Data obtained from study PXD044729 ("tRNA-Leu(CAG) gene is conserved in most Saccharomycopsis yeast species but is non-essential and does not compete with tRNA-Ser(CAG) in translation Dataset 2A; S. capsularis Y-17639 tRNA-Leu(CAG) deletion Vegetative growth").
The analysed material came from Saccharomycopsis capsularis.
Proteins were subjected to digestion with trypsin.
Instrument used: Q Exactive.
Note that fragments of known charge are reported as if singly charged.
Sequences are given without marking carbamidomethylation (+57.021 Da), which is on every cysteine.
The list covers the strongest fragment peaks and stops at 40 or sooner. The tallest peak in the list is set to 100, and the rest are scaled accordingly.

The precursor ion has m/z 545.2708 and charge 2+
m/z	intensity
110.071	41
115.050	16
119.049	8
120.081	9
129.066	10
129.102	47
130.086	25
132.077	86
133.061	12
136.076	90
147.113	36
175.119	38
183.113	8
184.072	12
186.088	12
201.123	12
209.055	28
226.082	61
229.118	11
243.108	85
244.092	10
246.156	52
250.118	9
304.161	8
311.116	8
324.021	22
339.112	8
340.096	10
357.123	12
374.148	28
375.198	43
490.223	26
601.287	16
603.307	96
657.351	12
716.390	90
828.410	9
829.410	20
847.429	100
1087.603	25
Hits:
* NQMILDEAR (prob. 0.99)
Mods: none
Elemental formula: C44H76N14O16S
Theoretical neutral mass: 1088.5284 Da
Explained intensity: 52%
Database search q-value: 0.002
From protein: Trehalase (DASC09_040680, A0AAV5QPN1)
Residues: 170-178
Precursor neutral mass: 1088.527 Da
Stretches of unproven order: N1-Q2
Annotated peaks:
110.071	41	?
115.050	16	?
119.049	8	?
120.081	9	?
129.066	10	?
129.102	47	?
130.086	25	?
132.077	86	?
133.061	12	?
136.076	90	?
147.113	36	?
175.119	38	y1
183.113	8	?
184.072	12	?
186.088	12	?
201.123	12	internal-LD-CO
209.055	28	?
226.082	61	b2-NH3
229.118	11	internal-LD
243.108	85	b2
244.092	10	?
246.156	52	y2
250.118	9	?
304.161	8	?
311.116	8	?
324.021	22	?
339.112	8	?
340.096	10	?
357.123	12	b3-NH3
374.148	28	b3
375.198	43	y3
490.223	26	y4
601.287	16	?
603.307	96	y5
657.351	12	?
716.390	90	y6
828.410	9	?
829.410	20	?
847.429	100	y7
1087.603	25	?